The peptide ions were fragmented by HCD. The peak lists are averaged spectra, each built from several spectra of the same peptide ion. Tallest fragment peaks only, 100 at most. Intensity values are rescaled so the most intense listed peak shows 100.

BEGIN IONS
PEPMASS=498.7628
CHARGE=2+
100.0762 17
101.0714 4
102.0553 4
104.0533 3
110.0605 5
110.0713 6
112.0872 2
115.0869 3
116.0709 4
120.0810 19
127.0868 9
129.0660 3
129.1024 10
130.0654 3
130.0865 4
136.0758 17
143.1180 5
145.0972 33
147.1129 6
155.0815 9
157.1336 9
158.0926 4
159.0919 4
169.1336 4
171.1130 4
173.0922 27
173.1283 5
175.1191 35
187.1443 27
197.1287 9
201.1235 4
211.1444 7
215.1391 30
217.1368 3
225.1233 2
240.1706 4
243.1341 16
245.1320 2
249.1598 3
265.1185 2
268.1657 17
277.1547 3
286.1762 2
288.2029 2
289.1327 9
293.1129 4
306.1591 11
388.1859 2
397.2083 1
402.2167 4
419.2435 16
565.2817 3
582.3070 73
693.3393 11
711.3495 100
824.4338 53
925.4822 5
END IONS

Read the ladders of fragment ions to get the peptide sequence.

The precursor at m/z 498.7628, charge 2+, has a neutral mass of 995.511 Da.

Reading the y ions from the C-terminus, with water plus a proton (19.018) as the start:
y1 175.1191: +156.1013 = R
y2 306.1591: +131.0400 = M
y3 419.2435: +113.0844 = L/I
y4 582.3070: +163.0635 = Y
y5 711.3495: +129.0425 = E
y6 824.4338: +113.0843 = L/I
y7 925.4822: +101.0484 = T
From the last y ion to the intact peptide (MH+): 71.04 = A

The b series goes from the N-terminus, and its starting value is a proton (1.007):
b2 173.0922: +172.0849 = possibly A + T (order not shown)
b3 286.1762: +113.0840 = L/I

The peptide that matches is ATIEYLMR, with a calculated mass of 995.511 Da. Telling L from I takes more than these masses.

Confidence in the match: 99%
Labelled peaks:
  175.1191 y1
  306.1591 y2
  419.2435 y3
  582.3070 y4
  711.3495 y5
  824.4338 y6
  925.4822 y7
  173.0922 b2
  286.1762 b3
  158.0926 y1-NH3
  289.1327 y2-NH3
  402.2167 y3-NH3
  565.2817 y4-NH3
  693.3393 y5-H2O
  155.0815 b2-H2O
  268.1657 b3-H2O
  397.2083 b4-H2O
  145.0972 a2
  187.1443 internal-TI-CO
  197.1287 internal-TI-H2O
  215.1391 internal-TI
  217.1368 internal-LM-CO
  225.1233 internal-IE-H2O
  243.1341 internal-IE
  245.1320 internal-LM
  249.1598 internal-YL-CO
  265.1185 internal-EY-CO
  277.1547 internal-YL
  293.1129 internal-EY
  102.0553 imm(E)
  104.0533 imm(M)
  112.0872 imm(R-NH3)
  136.0758 imm(Y)